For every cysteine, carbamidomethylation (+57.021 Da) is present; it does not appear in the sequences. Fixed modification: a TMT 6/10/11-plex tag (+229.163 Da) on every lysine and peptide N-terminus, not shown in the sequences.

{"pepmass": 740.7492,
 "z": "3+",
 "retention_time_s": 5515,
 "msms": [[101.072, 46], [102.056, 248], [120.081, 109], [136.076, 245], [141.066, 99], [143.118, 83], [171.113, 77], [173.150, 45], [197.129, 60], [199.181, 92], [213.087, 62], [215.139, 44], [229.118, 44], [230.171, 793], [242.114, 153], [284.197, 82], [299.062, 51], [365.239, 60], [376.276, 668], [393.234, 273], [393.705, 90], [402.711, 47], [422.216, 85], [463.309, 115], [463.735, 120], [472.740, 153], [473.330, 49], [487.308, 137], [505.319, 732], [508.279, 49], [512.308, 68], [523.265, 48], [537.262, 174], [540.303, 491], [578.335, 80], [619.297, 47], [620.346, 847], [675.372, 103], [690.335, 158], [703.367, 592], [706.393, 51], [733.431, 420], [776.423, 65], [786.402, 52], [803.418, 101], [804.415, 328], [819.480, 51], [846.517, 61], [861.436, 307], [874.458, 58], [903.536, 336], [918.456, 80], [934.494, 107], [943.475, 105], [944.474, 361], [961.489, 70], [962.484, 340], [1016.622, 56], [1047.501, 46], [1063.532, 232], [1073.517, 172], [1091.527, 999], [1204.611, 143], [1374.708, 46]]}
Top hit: YFYTGTEILGLIDEK (confidence 99%)
Modifications: only the fixed ones | Molecular formula: C99[13C]8H164N18[15N]2O30 | Calculated mass: 2219.2131 Da | Mass error: +5.7 ppm | Explained intensity: 80% | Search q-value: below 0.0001 | Protein: Spectrin beta chain, erythrocytic (Sptb, P15508) | Taxon: Mus musculus | Order taken from the database: none
Interpreted peaks:
imm(E)	102.056
imm(F)	120.081
imm(Y)	136.076
int. LG-CO	143.118
int. LG	171.113
int. ID	229.118
tag ion	230.171
int. ILG	284.197
a1	365.239
y1	376.276
b1	393.234
y2-H2O	487.308
y2	505.319
a2	512.308
b2	540.303
y3	620.346
a3	675.372
b3	703.367
y4	733.431
a4	776.423
b4-H2O	786.402
b4	804.415
y5	846.517
b5	861.436
y6	903.536
a6	934.494
b6-H2O	944.474
b6	962.484
y7	1016.622
a7	1063.532
b7-H2O	1073.517
b7	1091.527
b8	1204.611
b10	1374.708

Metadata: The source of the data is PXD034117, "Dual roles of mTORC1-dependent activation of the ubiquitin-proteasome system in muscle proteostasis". Taxonomy: Mus musculus. Cleaved with trypsin. The measurements were made on Q Exactive HF.